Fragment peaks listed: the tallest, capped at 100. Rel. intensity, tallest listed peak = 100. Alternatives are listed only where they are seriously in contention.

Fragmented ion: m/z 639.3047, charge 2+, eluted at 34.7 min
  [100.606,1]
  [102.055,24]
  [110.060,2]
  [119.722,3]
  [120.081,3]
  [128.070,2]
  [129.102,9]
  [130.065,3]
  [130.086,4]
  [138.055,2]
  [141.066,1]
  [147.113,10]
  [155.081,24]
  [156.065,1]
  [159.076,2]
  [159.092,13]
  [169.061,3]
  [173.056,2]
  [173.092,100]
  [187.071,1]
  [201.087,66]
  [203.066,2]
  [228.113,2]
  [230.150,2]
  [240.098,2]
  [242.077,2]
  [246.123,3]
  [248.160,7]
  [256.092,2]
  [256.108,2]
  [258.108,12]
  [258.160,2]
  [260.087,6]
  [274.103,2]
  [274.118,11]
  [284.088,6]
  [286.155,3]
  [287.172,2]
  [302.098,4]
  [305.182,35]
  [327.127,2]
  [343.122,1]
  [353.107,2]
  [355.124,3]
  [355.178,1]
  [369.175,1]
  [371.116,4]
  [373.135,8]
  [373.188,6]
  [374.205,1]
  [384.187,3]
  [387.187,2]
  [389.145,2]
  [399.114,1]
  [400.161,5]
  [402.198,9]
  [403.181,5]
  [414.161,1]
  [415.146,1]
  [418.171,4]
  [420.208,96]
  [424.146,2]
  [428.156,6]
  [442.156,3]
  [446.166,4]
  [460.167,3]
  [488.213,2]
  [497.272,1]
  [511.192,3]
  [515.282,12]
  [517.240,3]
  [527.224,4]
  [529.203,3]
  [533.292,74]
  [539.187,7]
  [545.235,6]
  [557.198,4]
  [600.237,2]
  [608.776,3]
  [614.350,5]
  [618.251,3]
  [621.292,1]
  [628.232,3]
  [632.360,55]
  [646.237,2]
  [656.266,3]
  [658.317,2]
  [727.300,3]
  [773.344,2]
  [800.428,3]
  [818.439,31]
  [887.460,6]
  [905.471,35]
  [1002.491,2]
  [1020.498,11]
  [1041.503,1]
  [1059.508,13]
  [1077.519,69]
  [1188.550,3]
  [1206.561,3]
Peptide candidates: {"AEGDSWVLN(+0.98)GTK": 0.99}
Mods: deamidation on N9
Elemental formula: C55H84N14O21
Calculated monoisotopic mass: 1276.5935 Da
Precursor error: +1.0 ppm
Protein: Short-chain specific acyl-CoA dehydrogenase, mitochondrial (ACADS, P16219)
Protein positions: 172-183
Protein's organism: Homo sapiens
Peaks accounted for: 102.055 = immonium E | 129.102 = y1-H2O | 130.086 = y1-NH3 | 141.066 = internal GT-H2O | 147.113 = y1 | 159.076 = internal GT | 159.092 = immonium W | 169.061 = internal EG-H2O | 173.056 = internal GD | 173.092 = a2 | 187.071 = internal EG | 201.087 = b2 | 203.066 = internal DS | 230.150 = y2-H2O | 240.098 = b3-H2O | 242.077 = internal GDS-H2O | 246.123 = internal SW-CO | 248.160 = y2 | 256.092 = internal N(+0.98)GT-H2O | 256.108 = internal SW-H2O | 258.108 = b3 | 258.160 = internal WV-CO | 260.087 = internal GDS | 274.103 = internal N(+0.98)GT | 274.118 = internal SW | 284.088 = internal EGD-H2O | 286.155 = internal WV | 287.172 = y3-H2O | 302.098 = internal EGD | 305.182 = y3 | 355.124 = b4-H2O | 355.178 = internal SWV-H2O | 373.135 = b4 | 373.188 = internal SWV | 387.187 = internal LN(+0.98)GT | 389.145 = internal DSW | 402.198 = y4-H2O | 403.181 = y4-NH3 | 420.208 = y4 | 442.156 = b5-H2O | 446.166 = internal GDSW | 460.167 = b5 | 488.213 = internal DSWV | 515.282 = y5-H2O | 533.292 = y5 | 614.350 = y6-H2O | 628.232 = b6-H2O | 632.360 = y6 | 727.300 = b7-H2O | 800.428 = y7-H2O | 818.439 = y7 | 887.460 = y8-H2O | 905.471 = y8 | 1002.491 = y9-H2O | 1020.498 = y9 | 1059.508 = y10-H2O | 1077.519 = y10 | 1188.550 = y11-H2O | 1206.561 = y11

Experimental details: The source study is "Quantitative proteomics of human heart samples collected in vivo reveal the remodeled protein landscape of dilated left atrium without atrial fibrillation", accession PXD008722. The sample is from Homo sapiens. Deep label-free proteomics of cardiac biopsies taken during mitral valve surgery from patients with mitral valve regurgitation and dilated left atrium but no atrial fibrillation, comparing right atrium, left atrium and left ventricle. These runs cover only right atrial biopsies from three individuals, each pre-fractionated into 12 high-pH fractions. Sample conditions: material: right atrium biopsy; clinical group: mitral valve regurgitation; fraction: 4. Digested with trypsin. Acquisition details: instrument Q Exactive, fragmentation HCD.